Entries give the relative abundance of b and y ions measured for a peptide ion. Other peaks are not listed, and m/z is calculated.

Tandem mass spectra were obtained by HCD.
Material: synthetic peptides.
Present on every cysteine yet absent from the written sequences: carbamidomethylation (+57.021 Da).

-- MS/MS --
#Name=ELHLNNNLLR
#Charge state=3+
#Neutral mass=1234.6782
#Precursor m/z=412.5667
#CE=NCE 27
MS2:
175.119 60.0 y1
201.147 3.0 y3 2+
288.203 100.0 y2
380.193 9.0 b3
401.287 45.0 y3
418.206 3.0 b7 2+
493.277 4.0 b4
497.283 2.0 y8 2+
515.330 16.0 y4
607.320 7.0 b5
629.373 3.0 y5
721.363 10.0 b6
743.416 2.0 y6
835.406 10.0 b7

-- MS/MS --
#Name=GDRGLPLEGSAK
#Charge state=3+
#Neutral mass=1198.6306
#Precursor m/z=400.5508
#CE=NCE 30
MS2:
147.113 27.1 y1
218.150 20.3 y2
250.135 3.4 b5 2+
298.661 89.8 b6 2+
305.182 13.6 y3
329.157 5.1 b3
351.195 32.2 y7 2+
355.203 6.8 b7 2+
362.203 55.9 y4
386.178 15.3 b4
491.246 91.5 y5
499.262 100.0 b5
596.315 3.4 b6
604.330 45.8 y6
701.383 22.0 y7
709.399 22.0 b7

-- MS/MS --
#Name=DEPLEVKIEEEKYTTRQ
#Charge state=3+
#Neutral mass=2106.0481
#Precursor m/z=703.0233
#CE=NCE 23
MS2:
147.076 10.0 y1
245.077 40.0 b2
463.241 10.0 y7 2+
668.336 30.0 y5
712.873 20.0 y11 2+
762.407 30.0 y12 2+
826.928 30.0 y13 2+
883.470 20.0 y14 2+
931.997 100.0 y15 2+

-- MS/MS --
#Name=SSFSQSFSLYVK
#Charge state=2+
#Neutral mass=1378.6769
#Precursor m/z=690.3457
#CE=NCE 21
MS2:
147.113 25.0 y1
175.071 17.0 b2
246.181 24.0 y2
322.140 18.0 b3
409.172 26.0 b4
409.245 30.0 y3
486.263 8.0 y8 2+
522.329 11.0 y4
529.779 6.0 y9 2+
537.230 20.0 b5
603.314 85.0 y10 2+
609.361 29.0 y5
624.262 10.0 b6
646.830 8.0 y11 2+
756.429 39.0 y6
771.331 5.0 b7
843.461 100.0 y7
858.363 3.0 b8
971.520 54.0 y8
1058.552 92.0 y9
1134.510 7.0 b10
1205.620 23.0 y10
1233.579 11.0 b11

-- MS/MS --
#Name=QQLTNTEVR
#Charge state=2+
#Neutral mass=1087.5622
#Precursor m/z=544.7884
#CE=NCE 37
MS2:
175.119 50.0 y1
257.124 17.0 b2
274.187 94.0 y2
370.208 4.0 b3
403.230 15.0 y3
504.278 34.0 y4
618.321 59.0 y5
719.368 100.0 y6
832.452 80.0 y7
960.511 6.0 y8

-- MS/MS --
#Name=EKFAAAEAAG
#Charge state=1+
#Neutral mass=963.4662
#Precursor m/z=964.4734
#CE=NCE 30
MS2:
218.114 7.0 y3
258.145 73.0 b2
347.156 8.0 y4
405.213 57.0 b3
476.250 80.0 b4
547.287 85.0 b5
618.325 99.0 b6
747.367 92.0 b7
818.404 100.0 b8
889.441 83.0 b9

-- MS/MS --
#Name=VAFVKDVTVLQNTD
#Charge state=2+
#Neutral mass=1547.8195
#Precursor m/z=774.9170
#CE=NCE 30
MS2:
134.045 6.0 y1
171.113 36.0 b2
235.092 59.0 y2
318.181 77.0 b3
349.135 53.0 y3
417.250 34.0 b4
430.747 3.0 b8 2+
477.194 34.0 y4
480.282 9.0 b9 2+
536.824 8.0 b10 2+
545.345 15.0 b5
590.278 34.0 y5
600.853 5.0 b11 2+
657.874 10.0 b12 2+
660.372 42.0 b6
689.346 3.0 y6
708.398 16.0 b13 2+
759.440 56.0 b7
860.488 51.0 b8
959.556 100.0 b9
1072.640 45.0 b10
1132.584 9.0 y10
1200.699 24.0 b11
1231.653 4.0 y11
1314.742 5.0 b12
1378.721 4.0 y12